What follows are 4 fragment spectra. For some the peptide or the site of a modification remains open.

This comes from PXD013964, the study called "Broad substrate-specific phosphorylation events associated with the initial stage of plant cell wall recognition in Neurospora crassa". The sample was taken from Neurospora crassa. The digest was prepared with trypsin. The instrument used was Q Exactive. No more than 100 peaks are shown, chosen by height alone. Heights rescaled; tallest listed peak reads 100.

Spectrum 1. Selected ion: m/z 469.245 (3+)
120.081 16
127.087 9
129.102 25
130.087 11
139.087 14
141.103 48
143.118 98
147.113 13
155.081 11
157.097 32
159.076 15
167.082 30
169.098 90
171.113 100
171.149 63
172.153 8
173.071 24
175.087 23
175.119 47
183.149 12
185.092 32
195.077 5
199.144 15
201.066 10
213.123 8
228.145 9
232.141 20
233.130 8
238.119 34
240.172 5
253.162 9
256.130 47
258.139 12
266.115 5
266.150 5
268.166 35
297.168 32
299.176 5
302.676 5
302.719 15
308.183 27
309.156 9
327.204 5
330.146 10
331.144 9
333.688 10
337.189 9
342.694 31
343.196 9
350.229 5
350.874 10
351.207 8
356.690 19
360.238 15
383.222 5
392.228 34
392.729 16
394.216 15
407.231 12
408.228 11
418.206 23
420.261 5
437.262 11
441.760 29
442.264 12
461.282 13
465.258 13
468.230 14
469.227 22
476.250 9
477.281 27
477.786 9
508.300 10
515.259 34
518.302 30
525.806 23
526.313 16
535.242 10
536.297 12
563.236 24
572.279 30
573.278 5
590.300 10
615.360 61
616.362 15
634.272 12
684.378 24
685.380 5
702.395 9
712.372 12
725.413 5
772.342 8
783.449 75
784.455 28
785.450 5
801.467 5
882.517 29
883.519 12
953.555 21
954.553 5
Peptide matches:
#1 VASPAVVS[Phospho]PGTGKR (confidence 99%)
Formula: C57H101N18O21P
Share of listed intensity explained: 47%
Organism: Neurospora crassa
Ions assigned: 171.11 b2; 143.12 a2; 783.45 y8-98; 615.36 y6; 256.13 internal ASP; 175.12 y1; 268.17 internal PAV; 392.23 y8-98^2+; 238.12 internal ASP-18; 342.69 y7-98^2+; 518.30 y5; 441.76 y9-98^2+; 882.52 y9-98; 784.46 y8-98 iso1; 308.18 y6^2+; 477.28 y10-98^2+; 684.38 y7-98; 525.81 y11-98^2+; 953.56 y10-98; 392.73 y8-98^2+ iso1; 360.24 y3; 616.36 y6 iso1; 461.28 y4; 442.26 y9-98^2+ iso1; 883.52 y9-98 iso1; 408.23 b5-18; 343.20 y7-98^2+ iso1; 477.79 y10-98^2+ iso1; 337.19 b4-18; 299.18 y6-18^2+; 685.38 y7-98 iso1; 954.55 y10-98 iso1

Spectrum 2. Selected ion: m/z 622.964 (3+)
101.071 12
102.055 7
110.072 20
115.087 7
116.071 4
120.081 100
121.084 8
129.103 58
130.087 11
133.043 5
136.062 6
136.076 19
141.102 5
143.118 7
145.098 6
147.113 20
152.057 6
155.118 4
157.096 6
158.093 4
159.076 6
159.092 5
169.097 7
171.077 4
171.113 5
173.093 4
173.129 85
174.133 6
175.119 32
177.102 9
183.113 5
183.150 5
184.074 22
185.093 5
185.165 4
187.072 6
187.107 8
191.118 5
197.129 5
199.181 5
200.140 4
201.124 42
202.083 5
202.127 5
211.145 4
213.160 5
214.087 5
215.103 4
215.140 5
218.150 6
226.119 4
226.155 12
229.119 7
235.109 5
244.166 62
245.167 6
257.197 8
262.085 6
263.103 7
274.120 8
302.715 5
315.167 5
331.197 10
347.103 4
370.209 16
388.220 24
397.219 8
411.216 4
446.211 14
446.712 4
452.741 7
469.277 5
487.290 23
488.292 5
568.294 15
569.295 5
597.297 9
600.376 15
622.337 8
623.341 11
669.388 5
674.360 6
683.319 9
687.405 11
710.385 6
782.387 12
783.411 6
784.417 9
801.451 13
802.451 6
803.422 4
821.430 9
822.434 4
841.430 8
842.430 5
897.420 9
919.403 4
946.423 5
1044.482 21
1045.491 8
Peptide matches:
#1 KKS[Phospho]GFSGFM[Oxidation]NSLVGSPK (confidence 60%)
#2 KKSGFS[Phospho]GFM[Oxidation]NSLVGSPK (confidence 40%)
The site of the modification is ambiguous.
Organism: Neurospora crassa
Ions assigned (first sequence): 120.08 imm(F); 244.17 y2; 129.10 b2^2+; 388.22 y4; 487.29 y5; 147.11 y1; 370.21 y4-18; 600.38 y6; 801.45 y8; 226.16 y2-18; 130.09 y1-17; 687.41 y7; 331.20 y3; 784.42 y8-17; 821.43 b8-98; 121.08 imm(F) iso1; 257.20 b2; 245.17 y2 iso1; 157.10 y3-18^2+; 674.36 b7-98; 802.45 y8 iso1; 488.29 y5 iso1; 315.17 internal NSL; 669.39 y7-18; 469.28 y5-18; 411.22 b8-98^2+; 822.43 b8-98 iso1; 919.40 b8

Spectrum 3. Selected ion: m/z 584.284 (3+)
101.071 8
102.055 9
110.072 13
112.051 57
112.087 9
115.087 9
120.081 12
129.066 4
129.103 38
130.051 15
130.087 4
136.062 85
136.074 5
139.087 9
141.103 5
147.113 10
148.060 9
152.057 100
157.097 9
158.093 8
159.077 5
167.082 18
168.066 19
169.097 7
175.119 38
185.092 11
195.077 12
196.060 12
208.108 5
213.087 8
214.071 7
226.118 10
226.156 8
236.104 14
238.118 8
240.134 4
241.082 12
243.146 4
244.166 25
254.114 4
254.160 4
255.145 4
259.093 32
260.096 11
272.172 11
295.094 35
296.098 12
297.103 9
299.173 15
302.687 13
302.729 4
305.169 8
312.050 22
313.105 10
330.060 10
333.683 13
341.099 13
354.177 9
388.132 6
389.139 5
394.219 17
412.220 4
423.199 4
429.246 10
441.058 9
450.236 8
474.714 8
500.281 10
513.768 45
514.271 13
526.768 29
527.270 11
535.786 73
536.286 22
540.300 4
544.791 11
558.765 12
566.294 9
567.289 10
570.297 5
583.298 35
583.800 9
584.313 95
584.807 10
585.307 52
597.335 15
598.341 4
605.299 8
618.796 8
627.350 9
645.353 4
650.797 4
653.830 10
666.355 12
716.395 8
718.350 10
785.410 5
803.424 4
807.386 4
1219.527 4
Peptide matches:
#1 KSALGTSASPSS[Phospho]PAGQPK (confidence 85%)
#2 anything else (confidence 15%)
Formula: C70H120N21O29P
Share of listed intensity explained: 14%
Organism: Neurospora crassa
Ions assigned: 129.10 y1-18; 244.17 y2; 299.17 y6^2+; 597.34 y6; 333.68 y7-98^2+; 666.36 y7-98; 429.25 y4; 147.11 y1; 500.28 y5; 627.35 b7-18; 226.16 y2-18; 474.71 y9^2+; 716.40 b8; 101.07 imm(Q); 785.41 b9-18; 645.35 b7; 130.09 y1-17; 598.34 y6 iso1; 412.22 y4-17; 803.42 b9

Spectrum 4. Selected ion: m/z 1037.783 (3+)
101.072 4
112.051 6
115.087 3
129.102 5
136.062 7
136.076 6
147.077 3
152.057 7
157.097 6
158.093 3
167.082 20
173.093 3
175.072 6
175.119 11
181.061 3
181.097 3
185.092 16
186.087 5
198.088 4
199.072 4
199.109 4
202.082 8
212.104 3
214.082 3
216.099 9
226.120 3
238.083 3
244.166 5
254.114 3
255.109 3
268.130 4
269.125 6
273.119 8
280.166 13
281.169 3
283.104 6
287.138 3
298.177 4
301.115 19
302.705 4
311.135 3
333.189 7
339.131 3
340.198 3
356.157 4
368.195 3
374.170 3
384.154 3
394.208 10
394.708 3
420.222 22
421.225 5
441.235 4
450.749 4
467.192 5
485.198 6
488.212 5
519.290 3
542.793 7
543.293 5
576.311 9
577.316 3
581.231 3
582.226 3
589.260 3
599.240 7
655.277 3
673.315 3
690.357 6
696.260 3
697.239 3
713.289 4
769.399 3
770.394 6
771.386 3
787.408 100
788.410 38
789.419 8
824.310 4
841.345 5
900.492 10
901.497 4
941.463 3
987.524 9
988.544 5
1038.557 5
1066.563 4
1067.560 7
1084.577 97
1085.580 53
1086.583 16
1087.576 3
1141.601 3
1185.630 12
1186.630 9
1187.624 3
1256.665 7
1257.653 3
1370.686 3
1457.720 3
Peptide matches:
#1 SSGS[Phospho]PSNNQNSNGQSQSNATPSLPNGVSGTR (confidence 80%)
#2 SSGSPS[Phospho]NNQNSNGQSQSNATPSLPNGVSGTR (confidence 5%)
The site of the modification is ambiguous.
Organism: Neurospora crassa
Ions assigned (first sequence): 787.41 y8; 1084.58 y11; 1085.58 y11 iso1; 788.41 y8 iso1; 420.22 y4; 167.08 internal PS-18; 301.12 b4-98; 1086.58 y11 iso2; 185.09 internal PS; 280.17 internal PSL-18; 1185.63 y12; 175.12 y1; 900.49 y9; 394.21 y8^2+; 576.31 y6; 216.10 internal QS; 987.52 y10; 1186.63 y12 iso1; 273.12 internal GQS; 202.08 internal SN; 789.42 y8 iso2; 542.79 y11^2+; 599.24 b7-98; 333.19 y3; 1067.56 y11-17; 1256.67 y13; 269.13 internal PNG; 175.07 b2; 485.20 b6-98; 157.10 internal GV; 690.36 y7; 543.29 y11^2+ iso1; 186.09 internal GQ; 129.10 internal GV-28; 421.23 y4 iso1; 841.35 b9-98; 101.07 imm(Q); 298.18 internal PSL; 199.11 internal TP; 198.09 internal QS-18; 713.29 b8-98; 901.50 y9 iso1; 1066.56 y11-18; 450.75 y9^2+; 394.71 y8^2+ iso1; 519.29 y5; 173.09 internal AT; 212.10 internal PN; 655.28 internal PSNNQN; 214.08 b3-18; 147.08 a2; 374.17 internal SNAT; 255.11 internal GQS-18; 769.40 y8-18; 181.10 internal TP-18; 577.32 y6 iso1; 1187.62 y12 iso2; 287.14 internal NAT; 158.09 y1-17; 281.17 internal PSL-18 iso1; 368.20 internal PNGV